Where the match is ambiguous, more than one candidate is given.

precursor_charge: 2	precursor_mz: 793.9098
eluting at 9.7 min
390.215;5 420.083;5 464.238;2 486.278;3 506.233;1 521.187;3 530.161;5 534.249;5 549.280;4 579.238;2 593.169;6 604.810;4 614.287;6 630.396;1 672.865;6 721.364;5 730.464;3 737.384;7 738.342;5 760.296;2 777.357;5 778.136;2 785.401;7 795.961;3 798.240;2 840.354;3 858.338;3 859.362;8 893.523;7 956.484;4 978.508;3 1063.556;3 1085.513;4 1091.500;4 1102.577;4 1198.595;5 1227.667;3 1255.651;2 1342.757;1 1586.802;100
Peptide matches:
  (+42.01)-AENKEEDVKLGANK, probability 0.99
Monoisotopic mass: 1585.7948 Da | Error: +6.5 ppm | Explained intensity: 58%
Ions assigned: {"parent": 1586.802, "y(13) 2+": 737.384, "parent-NH3 2+": 785.401, "b(5)": 614.287, "y(12) 2+": 672.865, "b(10)": 1198.595, "b(9)-H2O 2+": 534.249, "y(10)": 1102.577, "b(9)": 1085.513, "b(7)": 858.338, "y(6)": 630.396}

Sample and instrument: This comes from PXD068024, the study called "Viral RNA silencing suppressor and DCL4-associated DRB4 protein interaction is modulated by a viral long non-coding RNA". Origin (species): Nicotiana benthamiana. The study searches for host protein partners of the beet necrotic yellow vein virus silencing suppressor p14 in Nicotiana benthamiana leaves. Partners were captured by anti-Flag immunoprecipitation of transiently expressed Flag-p14 (against untagged p14) and by TurboID proximity labelling of TurboID-EYFP-p14 (against TurboID-EYFP), three biological replicates per construct, followed by LC-MS/MS. Conditions of this sample: material: leaf; treatment: TurboID-EYFP-p14 (bait); extract: streptavidin enrichment of biotinylated proteins; dose: 200 µM biotin; time: 40 h post-infiltration plus 6 h biotin; method: timsTOF Pro 2, DDA. Digest: trypsin.